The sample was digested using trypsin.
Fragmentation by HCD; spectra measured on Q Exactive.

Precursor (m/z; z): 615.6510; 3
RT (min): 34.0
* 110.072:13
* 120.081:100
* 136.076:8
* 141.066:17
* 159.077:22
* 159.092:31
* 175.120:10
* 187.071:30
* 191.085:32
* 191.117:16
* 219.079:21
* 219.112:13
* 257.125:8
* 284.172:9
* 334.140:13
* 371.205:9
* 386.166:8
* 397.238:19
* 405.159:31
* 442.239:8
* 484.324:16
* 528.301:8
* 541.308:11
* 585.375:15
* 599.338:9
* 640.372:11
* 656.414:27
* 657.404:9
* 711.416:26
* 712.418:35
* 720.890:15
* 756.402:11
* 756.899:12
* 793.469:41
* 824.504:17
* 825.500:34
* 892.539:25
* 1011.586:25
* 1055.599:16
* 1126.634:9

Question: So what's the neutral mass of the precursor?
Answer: 1843.931 Da, the result of (m/z minus 1.00728) times 3.

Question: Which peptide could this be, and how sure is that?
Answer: GEFAENAAYVHATPVIR (prob. 99%)

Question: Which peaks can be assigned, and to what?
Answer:
110.072  imm(H)
120.081  imm(F)
136.076  imm(Y)
159.077  a2
175.120  y1
187.071  b2
191.117  internal FA-CO
219.112  internal FA
257.125  internal NAA
334.140  b3
386.166  internal AENA
397.238  y7++
484.324  y4
528.301  y9++
585.375  y5
599.338  y11++
656.414  y6
720.890  y13++
756.402  y14++
756.899  y14++ 13C
793.469  y7
892.539  y8
1055.599  y9
1126.634  y10
Probably mixed in: M[+15.9949]AWLAVVASHK, charge 2, m/z 614.83; its peaks: b2 219.079, y2 284.172, y3 371.205, b3 405.159, y4 442.239, y5 541.308, y7 711.416, y8 824.504